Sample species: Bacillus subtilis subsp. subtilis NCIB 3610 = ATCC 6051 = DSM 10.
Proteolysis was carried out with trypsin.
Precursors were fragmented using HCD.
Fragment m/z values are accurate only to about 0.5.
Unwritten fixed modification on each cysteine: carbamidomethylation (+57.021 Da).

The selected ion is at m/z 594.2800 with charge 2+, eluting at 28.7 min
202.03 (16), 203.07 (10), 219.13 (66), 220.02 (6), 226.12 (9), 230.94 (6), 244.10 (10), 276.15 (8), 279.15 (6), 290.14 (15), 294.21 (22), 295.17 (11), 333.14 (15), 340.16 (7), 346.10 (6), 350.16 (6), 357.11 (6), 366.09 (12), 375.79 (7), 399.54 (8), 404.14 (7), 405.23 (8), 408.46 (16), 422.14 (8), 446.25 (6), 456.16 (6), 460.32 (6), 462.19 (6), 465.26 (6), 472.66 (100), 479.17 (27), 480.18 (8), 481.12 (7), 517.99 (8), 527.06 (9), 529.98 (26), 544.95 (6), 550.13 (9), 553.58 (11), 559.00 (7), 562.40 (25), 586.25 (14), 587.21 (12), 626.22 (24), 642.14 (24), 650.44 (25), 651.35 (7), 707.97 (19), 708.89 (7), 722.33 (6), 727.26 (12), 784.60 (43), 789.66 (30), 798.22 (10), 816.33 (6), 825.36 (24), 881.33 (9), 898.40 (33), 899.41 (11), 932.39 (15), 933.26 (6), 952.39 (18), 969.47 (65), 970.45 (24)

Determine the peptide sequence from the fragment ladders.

From precursor m/z 594.2800 and charge 2+, the neutral mass comes to 1186.545 Da.

From the C-terminus, the y series, with water plus one proton (19.018) as its origin:
y2 294.21: +275.19 = a gap, perhaps C(+57.02) + D, or F + K/Q, or K/Q + M(+15.99)
y3 422.14: +127.93 = K/Q
y4 479.17: +57.03 = G
y5 626.22: +147.05 = F
y6 727.26: +101.04 = T
y7 784.60: +57.34 = G
y8 898.40: +113.80 = N
y9 969.47: +71.07 = A
End of the y ladder to MH+: 218.08 = a gap, perhaps A + F, or A + M(+15.99), or M + S

The b-ion series, read from the N-terminus, with a start of 1.007 (one proton):
b2 219.13: +218.12 = a gap, perhaps A + F, or A + M(+15.99), or M + S
b3 290.14: +71.01 = A
b4 404.14: +114.00 = N
b6 562.40: +158.26 = a gap, perhaps A + S, or G + T

Sequence with mass gaps: <gap 218.12>ANGTFG(K/Q)<gap 275.19>.

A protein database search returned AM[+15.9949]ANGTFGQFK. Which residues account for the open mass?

AM[+15.9949] accounts for the 218.12 gap (calc. 218.073).
FK accounts for the 275.19 gap (calc. 275.163).
Calculated mass 1186.544 Da; observed 1186.545 Da.

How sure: near certain, 99%
Explained peaks: [(219.13, "b2"), (969.47, "y9"), (784.60, "y7"), (898.40, "y8"), (479.17, "y4"), (562.40, "b6"), (970.45, "y9 isotope"), (626.22, "y5"), (294.21, "y2"), (952.39, "y9-NH3"), (290.14, "b3"), (727.26, "y6"), (899.41, "y8 isotope"), (422.14, "y3"), (405.23, "y3-NH3"), (480.18, "y4 isotope"), (276.15, "y2-H2O"), (559.00, "y10 2+"), (404.14, "b4"), (462.19, "y4-NH3")]